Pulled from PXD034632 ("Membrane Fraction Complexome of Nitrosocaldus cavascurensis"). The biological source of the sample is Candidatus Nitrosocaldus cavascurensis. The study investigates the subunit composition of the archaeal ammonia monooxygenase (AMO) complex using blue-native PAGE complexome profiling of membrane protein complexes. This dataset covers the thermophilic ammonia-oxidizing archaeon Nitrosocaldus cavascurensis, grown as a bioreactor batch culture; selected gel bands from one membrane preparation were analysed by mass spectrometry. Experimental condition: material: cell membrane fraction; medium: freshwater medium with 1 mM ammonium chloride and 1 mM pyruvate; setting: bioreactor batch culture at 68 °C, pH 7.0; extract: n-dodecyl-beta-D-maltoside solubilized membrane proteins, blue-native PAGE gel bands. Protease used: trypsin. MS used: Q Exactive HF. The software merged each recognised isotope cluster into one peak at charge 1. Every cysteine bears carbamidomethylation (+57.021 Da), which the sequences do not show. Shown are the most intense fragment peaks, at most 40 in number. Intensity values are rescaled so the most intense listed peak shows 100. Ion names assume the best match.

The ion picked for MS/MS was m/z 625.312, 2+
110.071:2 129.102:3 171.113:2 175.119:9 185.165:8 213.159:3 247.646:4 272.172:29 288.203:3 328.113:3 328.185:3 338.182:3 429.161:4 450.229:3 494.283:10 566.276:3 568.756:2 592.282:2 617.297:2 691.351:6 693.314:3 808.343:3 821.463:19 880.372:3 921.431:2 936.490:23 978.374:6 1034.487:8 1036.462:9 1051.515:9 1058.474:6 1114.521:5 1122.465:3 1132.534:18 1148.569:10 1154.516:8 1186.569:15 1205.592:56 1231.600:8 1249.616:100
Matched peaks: 175.119 [y1 +R], 338.182 [y2 +Y], 494.283 [y3 +R], 821.463 [y6 +IVD], 936.490 [y7 +D], 1051.515 [y8 +D], 1148.569 [y9 +P], 429.161 [b4], 592.282 [y4-NH3], 691.351 [y5-NH3], 1034.487 [y8-NH3], 566.276 [y9-NH3^2], 1058.474 [b9-NH3], 171.113 [a2], 1249.616 [parent], 328.113 [internal-PDD], 328.185 [internal-DIV]
Call: TPDDIVDRYR
Match probability: 0.99
PTMs: none
Monoisotopic mass: 1248.6099 Da
Intensity explained: 52%
Cleavages seen: 7 of 9
Organism: Candidatus Nitrosocaldus
Order taken from the database: I5-D7